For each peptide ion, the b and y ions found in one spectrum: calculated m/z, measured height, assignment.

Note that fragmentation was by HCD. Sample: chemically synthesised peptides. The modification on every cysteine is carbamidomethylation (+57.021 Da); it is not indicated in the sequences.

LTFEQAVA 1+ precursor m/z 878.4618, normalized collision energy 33
189.123 18 y2, 215.139 55 b2,
362.207 18 b3, 388.219 18 y4,
491.250 75 b4, 517.262 13 y5,
619.309 39 b5, 690.346 100 b6,
789.414 10 b7

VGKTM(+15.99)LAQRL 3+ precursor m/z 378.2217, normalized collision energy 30
132.102 10 y1, 157.097 4 b2,
267.141 2 b5^2+, 288.203 8 y2,
374.213 9 y6^2+, 416.262 33 y3,
424.737 7 y7^2+, 487.299 57 y4,
488.784 15 y8^2+, 517.295 100 y9^2+,
533.275 6 b5, 600.383 38 y5,
747.418 21 y6, 848.466 41 y7

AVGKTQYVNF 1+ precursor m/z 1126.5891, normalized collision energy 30
171.113 16 b2, 280.129 21 y2,
356.229 34 b4, 457.277 58 b5,
585.336 54 b6, 748.399 100 b7,
847.467 92 b8, 956.484 25 y8,
961.510 27 b9

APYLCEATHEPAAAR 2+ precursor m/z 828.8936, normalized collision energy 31
169.097 29 b2, 175.119 15 y1,
246.156 8 y2, 317.193 2 y3,
332.160 51 b3, 445.245 22 b4,
485.283 100 y5, 605.275 7 b5,
606.775 29 y11^2+, 614.326 34 y6,
663.317 45 y12^2+, 706.319 8 b13^2+,
734.318 17 b6, 744.849 28 y13^2+,
751.385 53 y7, 793.375 76 y14^2+,
805.355 12 b7, 852.432 52 y8,
906.403 8 b8, 923.469 54 y9,
1043.462 9 b9, 1052.512 51 y10,
1172.504 30 b10, 1212.543 97 y11,
1325.627 32 y12, 1482.668 4 b14,
1488.690 20 y13